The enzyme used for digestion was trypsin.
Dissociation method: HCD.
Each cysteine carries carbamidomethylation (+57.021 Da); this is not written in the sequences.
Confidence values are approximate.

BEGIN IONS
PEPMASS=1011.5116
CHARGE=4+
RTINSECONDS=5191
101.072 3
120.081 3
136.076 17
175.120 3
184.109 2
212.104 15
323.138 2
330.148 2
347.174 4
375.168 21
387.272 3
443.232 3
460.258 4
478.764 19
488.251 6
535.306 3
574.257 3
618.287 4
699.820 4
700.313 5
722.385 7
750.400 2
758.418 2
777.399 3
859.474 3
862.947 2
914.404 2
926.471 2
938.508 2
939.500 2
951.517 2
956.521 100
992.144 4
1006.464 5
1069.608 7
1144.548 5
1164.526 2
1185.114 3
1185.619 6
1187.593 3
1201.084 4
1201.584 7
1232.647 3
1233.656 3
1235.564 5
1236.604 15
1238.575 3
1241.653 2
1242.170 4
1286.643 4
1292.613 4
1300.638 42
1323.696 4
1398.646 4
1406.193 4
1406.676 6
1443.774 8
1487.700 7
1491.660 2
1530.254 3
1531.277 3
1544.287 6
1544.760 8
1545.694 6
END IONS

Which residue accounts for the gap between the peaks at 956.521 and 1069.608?
The difference is 113.087, which corresponds to leucine or isoleucine (L/I), residue mass 113.084.

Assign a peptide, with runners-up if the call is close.
#1 SREYQLNDSAAYYLNDLDRIAQPNYIPTQQDVLR: 99%

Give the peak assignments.
101.072 [immonium Q]; 136.076 [immonium Y]; 175.120 [y1]; 184.109 [internal-PN-CO]; 212.104 [internal-PN]; 375.168 [internal-PNY]; 387.272 [y3]; 478.764 [y8(2+)]; 488.251 [internal-PNYI]; 535.306 [y9(2+)]; 574.257 [b10-NH3(2+)]; 618.287 [b11(2+)]; 699.820 [b12(2+)]; 722.385 [y12(2+)]; 758.418 [y6]; 777.399 [b6]; 859.474 [y7]; 938.508 [y8-H2O]; 939.500 [y8-NH3]; 956.521 [y8]; 992.144 [b25(3+)]; 1006.464 [b8]; 1069.608 [y9]; 1144.548 [b19(2+)]; 1164.526 [b10]; 1185.114 [y20(2+)]; 1185.619 [y20(2+)+i]; 1201.084 [b20(2+)]; 1201.584 [b20(2+)+i]; 1232.647 [y10]; 1233.656 [y10+i]; 1235.564 [b11]; 1236.604 [b21(2+)]; 1241.653 [y21(2+)]; 1300.638 [b22(2+)]; 1398.646 [b12]; 1406.193 [b24(2+)]; 1443.774 [y12]; 1487.700 [b25(2+)]

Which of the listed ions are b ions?
b6, b8, b10, b11, b12, b19, b20, b21, b22, b24 and b25.

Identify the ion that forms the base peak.
The signal at m/z 956.521 corresponds to y8, namely the last 8 residues (PTQQDVLR), charge 1+.

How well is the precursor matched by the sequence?
Calculated m/z 1011.5028 implies an error of +8.7 ppm.

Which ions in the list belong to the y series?
y1, y3, y6, y7, y8, y9, y10, y12, y20 and y21.